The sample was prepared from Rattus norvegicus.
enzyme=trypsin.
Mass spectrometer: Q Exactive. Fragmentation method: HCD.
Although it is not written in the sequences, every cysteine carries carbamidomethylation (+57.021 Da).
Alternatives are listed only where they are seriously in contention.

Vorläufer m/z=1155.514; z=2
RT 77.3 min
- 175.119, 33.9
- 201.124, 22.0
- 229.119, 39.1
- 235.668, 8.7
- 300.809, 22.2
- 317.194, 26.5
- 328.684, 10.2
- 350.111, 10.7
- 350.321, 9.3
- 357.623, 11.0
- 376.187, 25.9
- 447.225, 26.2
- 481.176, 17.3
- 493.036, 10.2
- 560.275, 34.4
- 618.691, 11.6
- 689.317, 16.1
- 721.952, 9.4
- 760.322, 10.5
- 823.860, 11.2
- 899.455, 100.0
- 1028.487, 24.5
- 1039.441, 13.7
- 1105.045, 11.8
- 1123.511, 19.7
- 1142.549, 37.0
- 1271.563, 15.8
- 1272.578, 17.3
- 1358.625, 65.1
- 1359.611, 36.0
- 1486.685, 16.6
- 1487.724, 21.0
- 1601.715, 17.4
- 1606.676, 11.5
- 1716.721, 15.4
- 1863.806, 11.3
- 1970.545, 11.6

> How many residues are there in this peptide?
Residue count: 20.

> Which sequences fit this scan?
DIFAM(ox)DDKSENEPIENEAAR 99%

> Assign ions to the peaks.
175.119: y1
317.194: y3
560.275: y5
689.317: y6
899.455: y8
1028.487: y9
1142.549: y10
1271.563: y11
1358.625: y12
1486.685: y13
1601.715: y14
1863.806: y16
229.119: b2
376.187: b3
447.225: b4
1039.441: b9
201.124: a2
1123.511: prec-64^2+
481.176: FAM(ox)D internal

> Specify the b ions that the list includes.
b2, b3, b4 and b9.

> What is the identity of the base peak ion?
m/z 899.455 = y8; the last 8 residues (PIENEAAR), charge 1+.

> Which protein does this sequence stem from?
Succinate--CoA ligase [GDP-forming] subunit beta, mitochondrial (Suclg2, A0A8I6AHY6), residues 282 to 301.

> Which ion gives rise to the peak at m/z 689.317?
m/z 689.317 is labelled y6, which refers to the last 6 residues (ENEAAR), charge 1+.